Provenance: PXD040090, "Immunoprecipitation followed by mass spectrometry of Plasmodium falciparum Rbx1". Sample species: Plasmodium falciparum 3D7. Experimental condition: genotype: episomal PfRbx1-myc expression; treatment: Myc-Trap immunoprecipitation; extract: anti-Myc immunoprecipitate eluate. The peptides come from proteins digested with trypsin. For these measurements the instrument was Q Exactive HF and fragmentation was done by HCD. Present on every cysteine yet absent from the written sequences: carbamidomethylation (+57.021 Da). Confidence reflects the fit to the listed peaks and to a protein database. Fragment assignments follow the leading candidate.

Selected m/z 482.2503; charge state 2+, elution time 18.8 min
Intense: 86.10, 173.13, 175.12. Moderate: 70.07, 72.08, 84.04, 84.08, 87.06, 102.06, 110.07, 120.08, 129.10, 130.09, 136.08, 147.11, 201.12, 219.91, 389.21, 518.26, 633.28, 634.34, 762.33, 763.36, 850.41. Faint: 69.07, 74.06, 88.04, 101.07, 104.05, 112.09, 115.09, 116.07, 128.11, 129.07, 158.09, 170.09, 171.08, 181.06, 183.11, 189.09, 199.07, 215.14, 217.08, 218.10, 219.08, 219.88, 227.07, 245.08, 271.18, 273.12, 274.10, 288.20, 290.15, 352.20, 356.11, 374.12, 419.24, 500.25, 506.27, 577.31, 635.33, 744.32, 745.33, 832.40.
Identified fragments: [(175.12, "y1 +R"), (288.20, "y2 +I"), (419.24, "y3 +M"), (506.27, "y4 +S"), (577.31, "y5 +A"), (634.34, "y6 +G"), (850.41, "y8 +SE"), (201.12, "b2 +IS"), (158.09, "y1-NH3"), (271.18, "y2-NH3"), (832.40, "y8-H2O"), (183.11, "b2-H2O"), (173.13, "a2"), (101.07, "GA-CO internal"), (129.07, "GA internal"), (189.09, "SE-CO internal"), (199.07, "SE-H2O internal"), (217.08, "SE internal"), (219.08, "SM internal"), (274.10, "SEG internal"), (84.04, "immonium E-H2O"), (86.10, "immonium L/I"), (102.06, "immonium E"), (104.05, "immonium M"), (112.09, "immonium R-NH3")]
Best candidate: ISEGASMIR
How sure: high
Also possible: none in contention
Mods: none
Chemical formula: C39H70N12O14S
Calculated monoisotopic mass: 962.4855 Da
Error: +0.6 ppm
Matched intensity: 59%
Cleavages seen: 8 of 8
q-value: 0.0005
Protein: Pyridoxal 5'-phosphate synthase subunit Pdx1 (pdx1, C6KT50)
Location: 141-149
Neutral mass: 962.486 Da
Order taken from the database: none